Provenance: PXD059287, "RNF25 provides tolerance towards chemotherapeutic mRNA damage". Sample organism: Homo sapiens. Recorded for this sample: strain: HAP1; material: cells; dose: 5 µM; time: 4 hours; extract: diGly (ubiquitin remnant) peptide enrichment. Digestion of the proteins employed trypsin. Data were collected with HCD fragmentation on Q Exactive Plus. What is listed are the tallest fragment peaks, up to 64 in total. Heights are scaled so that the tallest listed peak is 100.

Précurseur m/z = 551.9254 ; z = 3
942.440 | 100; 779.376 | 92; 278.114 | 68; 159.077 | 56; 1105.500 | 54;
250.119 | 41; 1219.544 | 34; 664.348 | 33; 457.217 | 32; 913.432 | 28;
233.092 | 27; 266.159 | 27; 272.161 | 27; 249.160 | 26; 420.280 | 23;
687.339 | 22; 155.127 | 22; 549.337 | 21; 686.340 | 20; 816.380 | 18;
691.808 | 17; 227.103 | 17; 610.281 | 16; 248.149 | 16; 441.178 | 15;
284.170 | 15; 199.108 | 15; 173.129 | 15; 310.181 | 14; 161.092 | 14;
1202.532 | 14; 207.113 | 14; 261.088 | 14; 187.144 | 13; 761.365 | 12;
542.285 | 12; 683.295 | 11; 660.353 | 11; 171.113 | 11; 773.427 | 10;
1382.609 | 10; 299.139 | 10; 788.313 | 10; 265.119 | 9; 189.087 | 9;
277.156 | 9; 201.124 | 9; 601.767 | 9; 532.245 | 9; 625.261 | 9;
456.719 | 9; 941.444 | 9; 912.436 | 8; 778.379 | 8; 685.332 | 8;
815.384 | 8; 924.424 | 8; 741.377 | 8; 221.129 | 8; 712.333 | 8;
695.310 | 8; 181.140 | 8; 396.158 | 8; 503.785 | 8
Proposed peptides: {"TGLYNYYDDEK(+8)EK(+8)": 0.99}
Elemental formula: C61[13C]12H104N12[15N]4O27 | Calculated monoisotopic mass: 1652.7541 Da | Mass error: +0.2 ppm | Matched intensity: 61% | Bonds covered: 10 of 12 | Source protein: Serpin H1 (SERPINH1, P50454) | Position in protein: 240-252 | Precursor neutral mass: 1652.754 Da
Labelled peaks: 155.127 (y1), 159.077 (b2), 171.113 (internal GL), 249.160 (internal LY-CO), 250.119 (internal YN-CO), 266.159 (y2-H2O), 272.161 (b3), 277.156 (internal LY), 278.114 (internal YN), 284.170 (y2), 420.280 (y3), 441.178 (internal YNY), 532.245 (b5-NH3), 601.767 (y9-NH3^2+), 610.281 (y9^2+), 664.348 (y5), 683.295 (y10-NH3^2+), 691.808 (y10^2+), 695.310 (b6-NH3), 712.333 (b6), 761.365 (y6-H2O), 779.376 (y6), 924.424 (y7-H2O), 942.440 (y7), 1105.500 (y8), 1219.544 (y9), 1382.609 (y10)